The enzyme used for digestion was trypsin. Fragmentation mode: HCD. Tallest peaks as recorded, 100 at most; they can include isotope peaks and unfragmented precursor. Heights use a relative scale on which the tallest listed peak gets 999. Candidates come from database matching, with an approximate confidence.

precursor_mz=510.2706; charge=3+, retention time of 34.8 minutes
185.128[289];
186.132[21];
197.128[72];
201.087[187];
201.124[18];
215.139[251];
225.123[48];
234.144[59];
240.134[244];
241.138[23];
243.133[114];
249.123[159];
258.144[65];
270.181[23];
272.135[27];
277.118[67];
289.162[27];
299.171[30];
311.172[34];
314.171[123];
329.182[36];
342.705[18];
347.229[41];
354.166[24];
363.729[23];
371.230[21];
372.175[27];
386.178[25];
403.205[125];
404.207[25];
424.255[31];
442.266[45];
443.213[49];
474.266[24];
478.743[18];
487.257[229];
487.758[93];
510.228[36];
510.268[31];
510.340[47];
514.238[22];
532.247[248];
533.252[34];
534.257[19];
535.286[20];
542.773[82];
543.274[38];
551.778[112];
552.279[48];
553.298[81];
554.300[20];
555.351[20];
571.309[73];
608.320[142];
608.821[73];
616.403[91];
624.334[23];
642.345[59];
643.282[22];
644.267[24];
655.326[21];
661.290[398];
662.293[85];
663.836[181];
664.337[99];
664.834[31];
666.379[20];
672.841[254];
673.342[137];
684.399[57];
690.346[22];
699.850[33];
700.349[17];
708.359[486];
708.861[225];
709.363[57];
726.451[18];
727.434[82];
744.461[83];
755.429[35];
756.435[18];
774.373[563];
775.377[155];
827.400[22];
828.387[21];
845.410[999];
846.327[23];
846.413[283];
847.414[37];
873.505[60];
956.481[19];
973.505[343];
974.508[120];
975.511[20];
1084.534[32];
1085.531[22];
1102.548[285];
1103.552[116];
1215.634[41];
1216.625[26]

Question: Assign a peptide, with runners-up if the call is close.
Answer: IAEIEKALEENNR, very strong

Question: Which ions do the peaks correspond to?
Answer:
m/z 185.128: b2
m/z 186.132: b2 isotope
m/z 201.087: int(AE)
m/z 215.139: int(EI-CO)
m/z 225.123: int(EI-H2O)
m/z 240.134: int(EK-H2O)
m/z 241.138: int(EK-H2O) isotope
m/z 243.133: int(EI)
m/z 258.144: int(EK)
m/z 272.135: y2-NH3
m/z 289.162: y2
m/z 311.172: int(EKA-H2O)
m/z 314.171: b3
m/z 329.182: int(EKA)
m/z 354.166: int(EIE-H2O)
m/z 371.230: int(IEK)
m/z 372.175: int(EIE)
m/z 386.178: y3-NH3
m/z 403.205: y3
m/z 404.207: y3 isotope
m/z 442.266: int(IEKA)
m/z 443.213: int(AEIE)
m/z 478.743: y8-NH3++
m/z 487.257: y8++
m/z 487.758: y8++ isotope
m/z 510.268: p+++
m/z 514.238: y4-H2O
m/z 532.247: y4
m/z 533.252: y4 isotope
m/z 534.257: y4 2nd isotope
m/z 542.773: y9-H2O++
m/z 543.274: y9-H2O++ isotope
m/z 551.778: y9++
m/z 552.279: y9++ isotope
m/z 608.320: y10++
m/z 608.821: y10++ isotope
m/z 643.282: y5-H2O
m/z 644.267: y5-NH3
m/z 661.290: y5
m/z 662.293: y5 isotope
m/z 663.836: y11-H2O++
m/z 664.337: y11-H2O++ isotope
m/z 664.834: y11-H2O++ 2nd isotope
m/z 666.379: b6-H2O
m/z 672.841: y11++
m/z 673.342: y11++ isotope
m/z 684.399: b6
m/z 699.850: y12-NH3++
m/z 700.349: y12-NH3++ isotope
m/z 708.359: y12++
m/z 708.861: y12++ isotope
m/z 709.363: y12++ 2nd isotope
m/z 727.434: a7
m/z 755.429: b7
m/z 756.435: b7 isotope
m/z 774.373: y6
m/z 775.377: y6 isotope
m/z 827.400: y7-H2O
m/z 828.387: y7-NH3
m/z 845.410: y7
m/z 846.413: y7 isotope
m/z 847.414: y7 2nd isotope
m/z 956.481: y8-NH3
m/z 973.505: y8
m/z 974.508: y8 isotope
m/z 975.511: y8 2nd isotope
m/z 1084.534: y9-H2O
m/z 1085.531: y9-H2O isotope
m/z 1102.548: y9
m/z 1103.552: y9 isotope
m/z 1215.634: y10

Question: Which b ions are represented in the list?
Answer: b2, b3, b6 and b7.

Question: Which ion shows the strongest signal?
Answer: m/z: 845.410 | Ion: y7 | Description: the last 7 residues (ALEENNR), charge 1+